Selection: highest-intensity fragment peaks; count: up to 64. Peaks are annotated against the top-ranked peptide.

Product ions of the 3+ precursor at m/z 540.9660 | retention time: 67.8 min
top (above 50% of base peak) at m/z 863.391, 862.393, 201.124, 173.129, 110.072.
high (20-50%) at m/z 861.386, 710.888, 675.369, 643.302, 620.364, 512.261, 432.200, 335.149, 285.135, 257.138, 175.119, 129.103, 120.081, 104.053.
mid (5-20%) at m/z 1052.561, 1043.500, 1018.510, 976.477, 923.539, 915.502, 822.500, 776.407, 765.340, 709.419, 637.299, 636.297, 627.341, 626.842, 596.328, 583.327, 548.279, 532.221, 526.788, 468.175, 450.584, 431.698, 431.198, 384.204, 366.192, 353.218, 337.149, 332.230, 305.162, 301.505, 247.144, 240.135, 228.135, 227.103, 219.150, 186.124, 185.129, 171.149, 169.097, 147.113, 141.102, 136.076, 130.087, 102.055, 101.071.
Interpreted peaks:
| m/z | ion |
|---|---|
| 102.06 | E immonium |
| 110.07 | H immonium |
| 120.08 | F immonium |
| 129.10 | y1-18 |
| 130.09 | y1-17 |
| 147.11 | y1 |
| 173.13 | a2 |
| 201.12 | b2 |
| 332.23 | y2 |
| 450.58 | y11^3+ |
| 526.79 | y8^2+ |
| 583.33 | y9^2+ |
| 626.84 | y10^2+ |
| 627.34 | y10^2+ 13C |
| 675.37 | y11^2+ |
| 710.89 | y12^2+ |
| 915.50 | y7 |
| 1052.56 | y8 |
Best hit: SLAPSIHGHEFIK(cam)K
P(correct): 0.85
Mods: carbamidomethylation on K13
Molecular formula: C74H117N21O20
Calculated monoisotopic mass: 1619.8784 Da
Precursor mass error: -1.4 ppm
Intensity explained: 38%
Bond coverage: 8 of 13
Species: Gallus gallus
Observed mass: 1619.876 Da
Order taken from the database: S1-L2, G8-I12

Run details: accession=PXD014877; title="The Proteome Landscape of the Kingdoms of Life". Enzyme: trypsin. Recorded with HCD fragmentation (instrument: Q Exactive).